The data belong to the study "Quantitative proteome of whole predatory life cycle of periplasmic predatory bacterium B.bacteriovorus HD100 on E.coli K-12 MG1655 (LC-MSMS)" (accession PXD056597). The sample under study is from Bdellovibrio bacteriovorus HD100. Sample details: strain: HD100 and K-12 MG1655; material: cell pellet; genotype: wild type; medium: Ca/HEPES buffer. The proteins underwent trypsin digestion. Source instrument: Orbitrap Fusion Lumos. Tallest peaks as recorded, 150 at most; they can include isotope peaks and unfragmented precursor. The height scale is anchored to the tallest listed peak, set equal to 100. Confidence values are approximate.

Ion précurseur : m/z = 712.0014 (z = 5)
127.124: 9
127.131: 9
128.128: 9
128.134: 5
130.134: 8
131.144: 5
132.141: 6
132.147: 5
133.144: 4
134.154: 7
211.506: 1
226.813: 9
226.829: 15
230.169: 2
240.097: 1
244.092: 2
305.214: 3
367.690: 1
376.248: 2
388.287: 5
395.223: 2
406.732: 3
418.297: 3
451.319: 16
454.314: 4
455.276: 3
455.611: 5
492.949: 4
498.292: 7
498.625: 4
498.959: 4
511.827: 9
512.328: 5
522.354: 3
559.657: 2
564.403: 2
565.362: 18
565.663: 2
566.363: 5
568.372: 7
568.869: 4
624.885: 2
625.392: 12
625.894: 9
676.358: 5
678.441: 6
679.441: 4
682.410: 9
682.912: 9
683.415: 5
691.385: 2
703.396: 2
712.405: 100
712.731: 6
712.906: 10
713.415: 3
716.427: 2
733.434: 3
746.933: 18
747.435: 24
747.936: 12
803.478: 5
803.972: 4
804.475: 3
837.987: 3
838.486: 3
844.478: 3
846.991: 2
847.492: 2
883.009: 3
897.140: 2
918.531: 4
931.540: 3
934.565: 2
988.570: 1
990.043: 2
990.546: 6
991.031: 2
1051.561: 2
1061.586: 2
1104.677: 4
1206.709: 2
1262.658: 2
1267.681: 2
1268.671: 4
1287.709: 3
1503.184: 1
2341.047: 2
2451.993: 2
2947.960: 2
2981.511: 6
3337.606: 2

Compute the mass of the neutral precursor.
By the relation M = (m/z − 1.00728) × 5, M is 3554.971 Da.

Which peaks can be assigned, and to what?
451.319 (y1 +K[TMTpro]) | 565.362 (y2 +N) | 678.441 (y3 +I) | 934.565 (y5 +QQ) | 1104.677 (y7 +GI) | 1267.681 (y21++) | 454.314 (b3++ +[TMTpro]-K[TMTpro]VA) | 511.827 (b4++ +D) | 568.372 (b5++ +L) | 625.392 (b6++ +N) | 682.410 (b7++ +N) | 746.933 (b8++ +E) | 803.478 (b9++ +I) | 846.991 (b10++ +S) | 1061.586 (b15++) | 837.987 (b10-H2O++) | 838.486 (b10-NH3++) | 244.092 (int(NE)) | 305.214 (cleaved tag) | 127.124 (tag reporter) | 127.131 (tag reporter) | 128.128 (tag reporter) | 128.134 (tag reporter) | 130.134 (tag reporter) | 131.144 (tag reporter) | 132.141 (tag reporter) | 132.147 (tag reporter) | 133.144 (tag reporter) | 134.154 (tag reporter) | 512.328 (b4++ isotope) | 566.363 (y2 isotope) | 568.869 (b5++ isotope) | 625.894 (b6++ isotope) | 679.441 (y3 isotope) | 682.912 (b7++ isotope) | 683.415 (b7++ 2nd isotope) | 747.435 (b8++ isotope) | 747.936 (b8++ 2nd isotope) | 847.492 (b10++ isotope)

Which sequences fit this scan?
- [TMTpro]-K[TMTpro]VADLNNEISAASAEQTTGIQQINK[TMTpro]	0.99

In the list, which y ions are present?
y1, y2, y3, y5, y7 and y21.